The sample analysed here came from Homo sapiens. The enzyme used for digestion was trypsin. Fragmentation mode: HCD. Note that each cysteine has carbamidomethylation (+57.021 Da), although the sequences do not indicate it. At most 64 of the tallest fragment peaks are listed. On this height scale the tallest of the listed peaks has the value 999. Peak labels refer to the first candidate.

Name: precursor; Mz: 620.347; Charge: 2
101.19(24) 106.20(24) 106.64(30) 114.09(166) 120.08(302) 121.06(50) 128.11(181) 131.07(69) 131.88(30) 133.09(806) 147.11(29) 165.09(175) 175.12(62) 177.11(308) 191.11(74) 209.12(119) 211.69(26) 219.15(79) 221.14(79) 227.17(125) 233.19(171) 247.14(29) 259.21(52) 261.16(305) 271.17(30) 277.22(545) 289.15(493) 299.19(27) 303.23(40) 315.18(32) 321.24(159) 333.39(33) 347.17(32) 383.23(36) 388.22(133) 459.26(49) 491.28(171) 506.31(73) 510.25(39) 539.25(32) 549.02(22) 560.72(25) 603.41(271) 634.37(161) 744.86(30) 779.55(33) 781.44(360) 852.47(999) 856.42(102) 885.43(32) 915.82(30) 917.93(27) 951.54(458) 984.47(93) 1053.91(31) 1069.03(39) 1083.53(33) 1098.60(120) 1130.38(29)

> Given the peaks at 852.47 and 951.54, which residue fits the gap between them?
The interval measures 99.07 and matches valine (V), residue mass 99.07.

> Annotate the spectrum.
852.47 → y7+
289.15 → b2+
951.54 → y8+
781.44 → y6+
261.16 → a2+
120.08 → imm F
114.09 → a1+
634.37 → y5+
388.22 → b3+
1098.60 → y9+
219.15 → internal FV-CO
506.31 → y4+
175.12 → y1+
459.26 → b4+
271.17 → y2-NH3+
247.14 → internal FV

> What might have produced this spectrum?
[+42.0106]-VFVAFQAFLR
Reliability: 99%
Other possibilities: none

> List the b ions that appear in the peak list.
b2, b3 and b4.

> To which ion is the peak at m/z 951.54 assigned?
Assignment for m/z 951.54: y8+, i.e. the last 8 residues (VAFQAFLR), charge 1+.

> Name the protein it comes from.
Pancreatic adenocarcinoma up-regulated factor (ZG16B, Q96DA0), residues 86 to 95.

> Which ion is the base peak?
The peak at m/z 852.47 is y7+: the last 7 residues (AFQAFLR), charge 1+.